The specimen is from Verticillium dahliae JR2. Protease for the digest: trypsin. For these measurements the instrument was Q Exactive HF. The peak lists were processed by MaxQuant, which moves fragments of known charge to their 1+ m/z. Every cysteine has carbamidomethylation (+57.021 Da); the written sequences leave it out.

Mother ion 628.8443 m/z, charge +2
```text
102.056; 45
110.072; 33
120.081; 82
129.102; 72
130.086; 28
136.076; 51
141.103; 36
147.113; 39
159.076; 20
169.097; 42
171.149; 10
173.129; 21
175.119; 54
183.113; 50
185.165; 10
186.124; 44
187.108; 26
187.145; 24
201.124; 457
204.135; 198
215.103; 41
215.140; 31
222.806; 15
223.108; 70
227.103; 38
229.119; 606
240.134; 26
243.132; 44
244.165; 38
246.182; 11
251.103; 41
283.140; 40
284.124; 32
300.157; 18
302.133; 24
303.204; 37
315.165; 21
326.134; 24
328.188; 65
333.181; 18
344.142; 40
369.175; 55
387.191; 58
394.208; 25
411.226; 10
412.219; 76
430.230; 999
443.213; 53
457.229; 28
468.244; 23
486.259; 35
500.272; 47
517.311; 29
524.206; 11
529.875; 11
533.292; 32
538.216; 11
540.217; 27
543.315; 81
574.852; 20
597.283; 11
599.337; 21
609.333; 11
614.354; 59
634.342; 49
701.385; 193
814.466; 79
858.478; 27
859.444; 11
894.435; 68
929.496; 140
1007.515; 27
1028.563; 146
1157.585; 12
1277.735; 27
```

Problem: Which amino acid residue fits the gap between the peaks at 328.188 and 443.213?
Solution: Gap of 115.025 observed, consistent with residue mass 115.027 for aspartate (D).

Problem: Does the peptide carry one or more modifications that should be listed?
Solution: The answer is no.

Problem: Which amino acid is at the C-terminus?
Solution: Lysine, written K.

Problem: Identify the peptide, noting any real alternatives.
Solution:
- VEVDLSAIPEGK (confidence 0.90)

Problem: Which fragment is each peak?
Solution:
102.056: imm(E)
129.102: y1-H2O
130.086: y1-NH3
147.113: y1
159.076: internal SA
186.124: y2-H2O
187.108: y2-NH3
201.124: a2
204.135: y2
215.103: internal VD
227.103: internal PE
229.119: b2
284.124: internal PEG
315.165: y3-H2O
328.188: b3
333.181: y3
387.191: internal DLSA
411.226: internal AIPE
412.219: y4-H2O
430.230: y4
443.213: b4
457.229: internal EVDL
543.315: y5
614.354: y6
701.385: y7
814.466: y8
929.496: y9
1028.563: y10

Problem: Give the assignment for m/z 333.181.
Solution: Peak at m/z 333.181, assigned y3: the last 3 residues (EGK), charge 1+.

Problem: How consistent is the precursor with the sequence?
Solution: A theoretical m/z of 628.8403 puts the error at +6.4 ppm.